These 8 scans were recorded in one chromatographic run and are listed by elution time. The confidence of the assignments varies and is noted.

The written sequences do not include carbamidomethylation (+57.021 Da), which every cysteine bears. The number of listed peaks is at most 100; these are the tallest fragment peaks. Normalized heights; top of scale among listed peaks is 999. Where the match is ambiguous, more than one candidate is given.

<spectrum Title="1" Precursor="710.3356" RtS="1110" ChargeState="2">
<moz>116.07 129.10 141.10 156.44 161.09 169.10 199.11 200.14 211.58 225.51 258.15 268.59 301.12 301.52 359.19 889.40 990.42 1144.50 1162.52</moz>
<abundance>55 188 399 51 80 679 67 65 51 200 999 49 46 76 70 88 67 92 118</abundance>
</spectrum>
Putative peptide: AKAATEDSDTATPAA (0.90)
Ion assignments:
PA-CO internal: 141.10
y2: 161.09
PA internal: 169.10
TP internal: 199.11
b2: 200.14
y3: 258.15
y4: 359.19
b12-H2O: 1144.50
b12: 1162.52

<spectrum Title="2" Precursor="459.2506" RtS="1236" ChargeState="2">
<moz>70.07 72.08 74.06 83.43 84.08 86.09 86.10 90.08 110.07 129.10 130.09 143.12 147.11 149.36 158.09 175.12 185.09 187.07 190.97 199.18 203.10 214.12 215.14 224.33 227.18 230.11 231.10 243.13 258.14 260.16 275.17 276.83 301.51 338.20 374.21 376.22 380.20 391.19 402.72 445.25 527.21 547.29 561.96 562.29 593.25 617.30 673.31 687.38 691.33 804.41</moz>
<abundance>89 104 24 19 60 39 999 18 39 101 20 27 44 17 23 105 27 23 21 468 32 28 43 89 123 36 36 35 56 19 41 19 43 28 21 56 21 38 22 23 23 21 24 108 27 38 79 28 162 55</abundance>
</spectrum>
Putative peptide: LLEGETQK (0.99)
Ion assignments:
imm. T: 74.06
imm. K-NH3: 84.08
imm. L/I: 86.10
y1-H2O: 129.10
y1-NH3: 130.09
y1: 147.11
EG internal: 187.07
a2: 199.18
ET-CO internal: 203.10
LE-CO internal: 215.14
b2: 227.18
TQ internal: 230.11
ET internal: 231.10
LE internal: 243.13
y2-NH3: 258.14
y2: 275.17
b3-H2O: 338.20
y3: 376.22
y5: 562.29
y6-H2O: 673.31
y6: 691.33
y7: 804.41

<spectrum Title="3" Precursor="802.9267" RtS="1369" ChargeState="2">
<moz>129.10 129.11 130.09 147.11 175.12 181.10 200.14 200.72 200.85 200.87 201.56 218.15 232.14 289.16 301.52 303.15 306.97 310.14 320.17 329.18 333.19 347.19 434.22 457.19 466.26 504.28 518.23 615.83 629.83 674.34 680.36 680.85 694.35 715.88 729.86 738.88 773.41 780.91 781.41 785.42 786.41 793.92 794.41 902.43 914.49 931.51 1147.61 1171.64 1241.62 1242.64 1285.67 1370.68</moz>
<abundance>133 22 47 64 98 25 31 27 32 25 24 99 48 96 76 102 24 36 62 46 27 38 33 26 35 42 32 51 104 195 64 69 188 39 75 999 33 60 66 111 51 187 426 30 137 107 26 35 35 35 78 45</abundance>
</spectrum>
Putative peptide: YRNIRVEPTEEAK (0.99)
Ion assignments:
y1-H2O: 129.10
y1-NH3: 130.09
y1: 147.11
y2-H2O: 200.14
y2: 218.15
b2-NH3: 303.15
b2: 320.17
y3-H2O: 329.18
y3: 347.19
b3: 434.22
EPTE internal: 457.19
b7(2+): 466.26
b10(2+): 629.83
y6: 674.34
b11(2+): 694.35
b12(2+): 729.86
precursor-H2O(2+): 793.92
precursor-NH3(2+): 794.41
y8: 902.43
b7-NH3: 914.49
b7: 931.51
y10: 1171.64
b10-NH3: 1241.62
y11: 1285.67
b11-NH3: 1370.68

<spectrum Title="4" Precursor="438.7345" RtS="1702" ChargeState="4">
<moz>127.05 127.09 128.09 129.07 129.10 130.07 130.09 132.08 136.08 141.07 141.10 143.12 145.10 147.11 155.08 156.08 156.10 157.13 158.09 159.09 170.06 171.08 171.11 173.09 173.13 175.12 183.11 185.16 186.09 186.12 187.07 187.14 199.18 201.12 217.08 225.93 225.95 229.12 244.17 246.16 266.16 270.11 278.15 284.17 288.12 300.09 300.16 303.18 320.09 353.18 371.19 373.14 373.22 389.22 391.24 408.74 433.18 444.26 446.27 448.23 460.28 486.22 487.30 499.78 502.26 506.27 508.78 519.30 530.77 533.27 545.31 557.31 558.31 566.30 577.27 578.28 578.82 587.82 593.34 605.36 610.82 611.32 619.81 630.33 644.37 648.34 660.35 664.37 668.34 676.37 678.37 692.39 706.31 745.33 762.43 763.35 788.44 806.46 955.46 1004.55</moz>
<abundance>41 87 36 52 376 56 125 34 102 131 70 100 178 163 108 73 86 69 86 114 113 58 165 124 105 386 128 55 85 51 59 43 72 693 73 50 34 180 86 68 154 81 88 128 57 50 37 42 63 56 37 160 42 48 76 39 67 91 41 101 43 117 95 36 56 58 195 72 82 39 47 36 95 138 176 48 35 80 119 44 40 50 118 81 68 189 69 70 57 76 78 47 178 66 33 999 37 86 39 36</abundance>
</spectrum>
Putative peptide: ATDILGM(ox)DIKGHTVHK (0.99)
Ion assignments:
y1-H2O: 129.10
y1-NH3: 130.09
a2: 145.10
y1: 147.11
b2-H2O: 155.08
b2: 173.09
y2-H2O: 266.16
b3-H2O: 270.11
y2: 284.17
b3: 288.12
y8(2+): 460.28
y9-H2O(2+): 508.78
b11(2+): 566.30
y11-CH4SO(2+): 587.82
y11-H2O(2+): 610.82
y11-H2O(2+) iso1: 611.32
y11(2+): 619.81
y12-CH4SO(2+): 644.37
y6-H2O: 660.35
y12(2+): 676.37
y6: 678.37
y7: 806.46
Probably mixed in: LGEESWR/2 at m/z 438.72, with b2 171.11, y1 175.12, b3 300.16, y3 448.23, y4 577.27, y5 706.31

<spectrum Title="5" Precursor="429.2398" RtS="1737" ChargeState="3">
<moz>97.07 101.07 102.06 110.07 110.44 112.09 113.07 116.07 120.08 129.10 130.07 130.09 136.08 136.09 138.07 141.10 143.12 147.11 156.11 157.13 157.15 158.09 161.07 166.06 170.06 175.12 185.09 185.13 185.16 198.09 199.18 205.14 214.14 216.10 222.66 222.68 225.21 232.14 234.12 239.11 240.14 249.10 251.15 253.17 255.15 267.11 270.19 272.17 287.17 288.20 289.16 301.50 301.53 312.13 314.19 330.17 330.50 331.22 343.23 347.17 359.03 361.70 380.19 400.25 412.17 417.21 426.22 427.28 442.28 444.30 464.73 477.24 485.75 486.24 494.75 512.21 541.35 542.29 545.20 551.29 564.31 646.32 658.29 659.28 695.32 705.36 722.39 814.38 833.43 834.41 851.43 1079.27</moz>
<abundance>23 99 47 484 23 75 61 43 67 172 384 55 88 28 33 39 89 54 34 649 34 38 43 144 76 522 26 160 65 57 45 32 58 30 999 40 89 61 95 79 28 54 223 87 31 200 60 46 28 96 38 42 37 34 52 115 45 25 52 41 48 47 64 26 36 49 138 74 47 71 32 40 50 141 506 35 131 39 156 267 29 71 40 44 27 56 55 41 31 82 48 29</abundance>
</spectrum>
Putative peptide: AIIHEYDLRR (0.99)
Ion assignments:
imm. E: 102.06
imm. H: 110.07
imm. R-NH3: 112.09
imm. Y: 136.08
a2: 157.13
y1-NH3: 158.09
y1: 175.12
b2: 185.13
y3-NH3(2+): 214.14
y3(2+): 222.66
HE-CO internal: 239.11
HE-H2O internal: 249.10
IH internal: 251.15
HE internal: 267.11
LR internal: 270.19
y2-NH3: 314.19
y7(3+): 330.17
y2: 331.22
y5(2+): 361.70
IHE internal: 380.19
y6-H2O(2+): 417.21
y6(2+): 426.22
y3-NH3: 427.28
y3: 444.30
y7-H2O(2+): 485.75
y7-NH3(2+): 486.24
y7(2+): 494.75
y8-H2O(2+): 542.29
HEYD internal: 545.20
y8(2+): 551.29
b5: 564.31
y5-NH3: 705.36
y5: 722.39
y6-H2O: 833.43
y6-NH3: 834.41

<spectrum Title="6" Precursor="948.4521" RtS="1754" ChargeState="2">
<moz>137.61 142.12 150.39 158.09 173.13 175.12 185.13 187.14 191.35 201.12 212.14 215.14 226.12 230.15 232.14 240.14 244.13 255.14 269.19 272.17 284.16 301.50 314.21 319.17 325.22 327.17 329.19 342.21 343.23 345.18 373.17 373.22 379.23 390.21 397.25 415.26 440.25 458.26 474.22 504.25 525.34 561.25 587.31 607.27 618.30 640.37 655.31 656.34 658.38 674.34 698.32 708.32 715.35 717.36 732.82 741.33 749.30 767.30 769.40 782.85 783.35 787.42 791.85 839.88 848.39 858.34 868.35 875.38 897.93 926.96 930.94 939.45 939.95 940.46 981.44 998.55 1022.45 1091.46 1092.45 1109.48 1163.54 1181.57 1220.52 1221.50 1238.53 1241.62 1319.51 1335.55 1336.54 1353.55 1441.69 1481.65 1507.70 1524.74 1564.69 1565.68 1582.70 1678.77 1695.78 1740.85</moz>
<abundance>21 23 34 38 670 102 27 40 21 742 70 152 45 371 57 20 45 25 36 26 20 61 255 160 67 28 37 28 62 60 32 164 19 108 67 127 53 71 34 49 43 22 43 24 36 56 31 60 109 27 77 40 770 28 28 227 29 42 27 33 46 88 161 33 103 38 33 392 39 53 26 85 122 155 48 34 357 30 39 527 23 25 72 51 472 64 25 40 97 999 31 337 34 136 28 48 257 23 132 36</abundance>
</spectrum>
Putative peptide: TVLTKDESFCPNNASGR (0.99)
Ion assignments:
y1-NH3: 158.09
a2: 173.13
y1: 175.12
LT-CO internal: 187.14
b2: 201.12
TK-H2O internal: 212.14
LT internal: 215.14
TK internal: 230.15
y2: 232.14
KD internal: 244.13
b3: 314.21
y3: 319.17
LTK-H2O internal: 325.22
TKD-H2O internal: 327.17
LTK internal: 343.23
TKD internal: 345.18
KDE internal: 373.17
y4: 390.21
b4-H2O: 397.25
b4: 415.26
LTKD internal: 458.26
TKDE internal: 474.22
y5: 504.25
b5-H2O: 525.34
y6: 618.30
b6-H2O: 640.37
b6: 658.38
y7-NH3: 698.32
y7: 715.35
y13-NH3(2+): 732.82
y13(2+): 741.33
y14-H2O(2+): 782.85
y14-H2O(2+) iso1: 783.35
b7: 787.42
y14(2+): 791.85
y15-NH3(2+): 839.88
y15(2+): 848.39
y8: 875.38
y16(2+): 897.93
precursor-H2O(2+): 939.45
precursor-H2O(2+) iso1: 939.95
precursor-H2O(2+) iso2: 940.46
y9: 1022.45
y10-H2O: 1091.46
y10-NH3: 1092.45
y10: 1109.48
b10-H2O: 1163.54
y11-H2O: 1220.52
y11-NH3: 1221.50
y11: 1238.53
y12-H2O: 1335.55
y12: 1353.55
y13: 1481.65
y14-H2O: 1564.69
y14-NH3: 1565.68
y14: 1582.70
y15-NH3: 1678.77
y15: 1695.78
Probably mixed in: RAVELGGSVENEPADTPR/2 at m/z 948.98, with y2 272.17, y3 373.22, y6 656.34, b12 1241.62, y14 1441.69, b15 1524.74, y17 1740.85

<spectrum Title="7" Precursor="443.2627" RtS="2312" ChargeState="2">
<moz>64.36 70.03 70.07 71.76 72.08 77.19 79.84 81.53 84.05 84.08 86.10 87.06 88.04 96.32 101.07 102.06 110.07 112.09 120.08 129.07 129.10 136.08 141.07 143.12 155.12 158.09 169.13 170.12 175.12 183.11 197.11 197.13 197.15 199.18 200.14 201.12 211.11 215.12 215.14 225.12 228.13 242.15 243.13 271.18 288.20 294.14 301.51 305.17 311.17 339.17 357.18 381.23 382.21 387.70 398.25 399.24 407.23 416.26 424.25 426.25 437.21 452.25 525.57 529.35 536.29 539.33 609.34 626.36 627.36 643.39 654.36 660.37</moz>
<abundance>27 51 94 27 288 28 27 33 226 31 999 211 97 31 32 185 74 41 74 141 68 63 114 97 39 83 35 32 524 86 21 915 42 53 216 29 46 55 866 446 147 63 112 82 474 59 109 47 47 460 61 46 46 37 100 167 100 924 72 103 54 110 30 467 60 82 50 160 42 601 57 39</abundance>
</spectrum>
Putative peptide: ELNLQLR (0.50); alternatively ELNIQLR (0.50)
I/L variants: identical fragment masses.
Ion assignments (best match):
imm. E-H2O: 84.05
imm. L/I: 86.10
imm. N: 87.06
imm. Q: 101.07
a1: 102.06
imm. R-NH3: 112.09
y1-NH3: 158.09
y1: 175.12
LN-CO internal: 200.14
a2: 215.14
b2-H2O: 225.12
LN internal: 228.13
LQ internal: 242.15
b2: 243.13
y2-NH3: 271.18
y2: 288.20
b3-H2O: 339.17
b3: 357.18
y3-H2O: 398.25
y3-NH3: 399.24
y3: 416.26
b4-H2O: 452.25
y4: 529.35
y5-NH3: 626.36
y5: 643.39

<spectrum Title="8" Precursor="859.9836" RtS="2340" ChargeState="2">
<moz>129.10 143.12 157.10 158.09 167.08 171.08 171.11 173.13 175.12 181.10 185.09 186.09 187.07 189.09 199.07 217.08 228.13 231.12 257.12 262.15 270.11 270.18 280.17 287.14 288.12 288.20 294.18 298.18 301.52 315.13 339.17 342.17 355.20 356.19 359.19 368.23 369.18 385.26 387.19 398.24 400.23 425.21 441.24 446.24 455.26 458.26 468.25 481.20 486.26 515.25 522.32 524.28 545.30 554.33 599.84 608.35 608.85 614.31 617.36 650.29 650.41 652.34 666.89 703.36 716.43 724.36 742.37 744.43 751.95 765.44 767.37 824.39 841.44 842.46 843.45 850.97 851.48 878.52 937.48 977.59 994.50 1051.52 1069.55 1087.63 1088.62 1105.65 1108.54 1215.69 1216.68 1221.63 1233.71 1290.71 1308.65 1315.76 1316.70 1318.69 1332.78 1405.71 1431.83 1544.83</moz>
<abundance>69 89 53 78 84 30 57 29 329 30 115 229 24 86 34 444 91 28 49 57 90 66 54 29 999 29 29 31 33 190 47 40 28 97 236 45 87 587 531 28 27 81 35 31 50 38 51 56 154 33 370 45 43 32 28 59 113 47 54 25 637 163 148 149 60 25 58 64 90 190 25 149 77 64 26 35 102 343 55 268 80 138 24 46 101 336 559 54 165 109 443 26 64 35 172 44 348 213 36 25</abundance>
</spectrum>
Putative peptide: SEAVVQQVLDKHPIR (0.99)
Ion assignments:
AV-CO internal: 143.12
y1-NH3: 158.09
AV internal: 171.11
y1: 175.12
a2: 189.09
b2-H2O: 199.07
b2: 217.08
VQ internal: 228.13
QQ internal: 257.12
b3-H2O: 270.11
AVV internal: 270.18
b3: 288.12
y2: 288.20
VQQ internal: 356.19
a4: 359.19
y3-NH3: 368.23
b4-H2O: 369.18
y3: 385.26
b4: 387.19
AVVQ internal: 398.24
VVQQ internal: 455.26
a5: 458.26
b5-H2O: 468.25
b5: 486.26
y4: 522.32
y10-H2O(2+): 608.35
y10-NH3(2+): 608.85
b6: 614.31
y10(2+): 617.36
y5: 650.41
y11(2+): 666.89
y12(2+): 716.43
b7-H2O: 724.36
b7: 742.37
y13(2+): 751.95
y6: 765.44
b8: 841.44
precursor-H2O(2+): 850.97
y7: 878.52
y8: 977.59
b10: 1069.55
y9-H2O: 1087.63
y9-NH3: 1088.62
y9: 1105.65
y10-H2O: 1215.69
y10-NH3: 1216.68
y10: 1233.71
b12-H2O: 1316.70
y11: 1332.78

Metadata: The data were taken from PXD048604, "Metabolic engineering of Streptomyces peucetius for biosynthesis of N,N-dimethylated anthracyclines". The sample comes from Streptomyces peucetius subsp. caesius. Protease used: trypsin. Recorded with HCD fragmentation (instrument: Q Exactive HF).